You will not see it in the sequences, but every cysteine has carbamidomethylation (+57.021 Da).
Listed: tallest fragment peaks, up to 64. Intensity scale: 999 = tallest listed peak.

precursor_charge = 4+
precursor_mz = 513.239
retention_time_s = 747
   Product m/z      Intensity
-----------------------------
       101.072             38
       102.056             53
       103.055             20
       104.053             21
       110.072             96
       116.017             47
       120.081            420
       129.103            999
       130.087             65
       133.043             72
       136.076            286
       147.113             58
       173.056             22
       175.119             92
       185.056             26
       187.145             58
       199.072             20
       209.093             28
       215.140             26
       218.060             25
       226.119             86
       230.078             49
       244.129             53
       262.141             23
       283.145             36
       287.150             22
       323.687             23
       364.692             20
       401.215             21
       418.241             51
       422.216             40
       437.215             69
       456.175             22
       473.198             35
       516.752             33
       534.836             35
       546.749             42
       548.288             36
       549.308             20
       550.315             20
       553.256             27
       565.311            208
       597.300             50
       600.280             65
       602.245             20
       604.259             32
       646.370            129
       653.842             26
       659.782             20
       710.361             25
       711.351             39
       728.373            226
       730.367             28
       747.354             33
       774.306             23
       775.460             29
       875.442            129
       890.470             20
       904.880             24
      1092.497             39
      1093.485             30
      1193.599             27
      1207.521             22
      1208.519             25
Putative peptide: IKDNDKEDGCFYFRDK 99%
PTMs: only the fixed ones
Elemental formula: C89H132N24O30S
Calculated mass: 2048.9262 Da
Share of listed intensity explained: 70%
Bond coverage: 9 of 15
Protein's organism: Homo sapiens
Residues whose order the peaks leave open: I1-K2, D3-E7, G9-C10
Annotation: 102.06 [imm(E)], 120.08 [imm(F)], 129.10 [y1-H2O+], 130.09 [y1-NH3+], 133.04 [imm(C(cam))], 136.08 [imm(Y)], 147.11 [y1+], 173.06 [int. DG], 218.06 [int. GC], 230.08 [int. DN], 244.13 [y2-H2O+], 262.14 [y2+], 364.69 [y5++], 401.22 [y3-NH3+], 418.24 [y3+], 422.22 [b7++], 473.20 [int. KDND], 546.75 [y8++], 548.29 [y4-NH3+], 565.31 [y4+], 604.26 [y9++], 659.78 [y10-H2O++], 710.36 [y5-H2O+], 711.35 [y5-NH3+], 728.37 [y5+], 875.44 [y6+], 904.88 [y14++], 1092.50 [y8+], 1207.52 [y9+], 1208.52 [y9+ iso1]

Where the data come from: Biological source: Homo sapiens. The sample: material: peripheral blood mononuclear cells; treatment: untreated control; extract: nuclear proteins; method: Q Exactive LC-MS/MS. Protease: trypsin. The peptide ions were fragmented by HCD.